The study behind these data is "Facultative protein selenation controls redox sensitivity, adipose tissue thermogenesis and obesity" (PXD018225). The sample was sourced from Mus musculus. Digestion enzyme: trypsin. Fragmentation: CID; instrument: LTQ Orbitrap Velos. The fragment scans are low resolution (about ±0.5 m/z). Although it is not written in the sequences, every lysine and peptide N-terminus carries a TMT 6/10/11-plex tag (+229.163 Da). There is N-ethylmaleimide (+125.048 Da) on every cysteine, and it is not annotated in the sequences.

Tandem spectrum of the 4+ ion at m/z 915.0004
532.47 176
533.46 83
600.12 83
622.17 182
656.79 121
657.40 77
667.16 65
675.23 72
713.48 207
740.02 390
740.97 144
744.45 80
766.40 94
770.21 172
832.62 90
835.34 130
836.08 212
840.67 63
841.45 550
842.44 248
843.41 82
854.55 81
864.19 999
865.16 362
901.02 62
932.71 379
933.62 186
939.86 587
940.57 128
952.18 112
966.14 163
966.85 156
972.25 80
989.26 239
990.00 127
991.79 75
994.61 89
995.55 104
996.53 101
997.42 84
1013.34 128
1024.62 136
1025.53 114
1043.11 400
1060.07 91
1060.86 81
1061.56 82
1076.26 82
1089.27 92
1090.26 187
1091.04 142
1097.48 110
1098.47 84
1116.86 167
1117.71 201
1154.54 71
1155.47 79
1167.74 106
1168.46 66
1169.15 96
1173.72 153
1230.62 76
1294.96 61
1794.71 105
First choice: YVECFTGPNIMALHGMLINKPPDVGK
ID confidence: confident
Modified residues: only the fixed ones; Chemical formula: C158[13C]12H269N36[15N]3O43S3; Theoretical neutral mass: 3655.9537 Da; Intensity explained: 56%; Bond coverage: 15 of 25
Peak annotations: [(864.19, "y12²⁺"), (939.86, "b20³⁺"), (841.45, "y6"), (740.02, "b10²⁺"), (932.71, "y13²⁺"), (842.44, "y6 M+1"), (989.26, "y14²⁺"), (713.48, "y9²⁺"), (1090.26, "y16²⁺"), (622.17, "y13³⁺"), (532.47, "y3"), (770.21, "y10²⁺"), (1116.86, "b17²⁺"), (966.14, "b14²⁺"), (1024.62, "y15²⁺"), (835.34, "y19³⁺ or y11²⁺"), (1097.48, "b6"), (1060.07, "b16²⁺"), (994.61, "b15²⁺"), (1098.47, "b6 M+1"), (533.46, "y3 M+1"), (600.12, "y7²⁺"), (854.55, "y20³⁺"), (744.45, "y5"), (657.40, "y8²⁺"), (1154.54, "b7"), (1294.96, "y8-H2O")]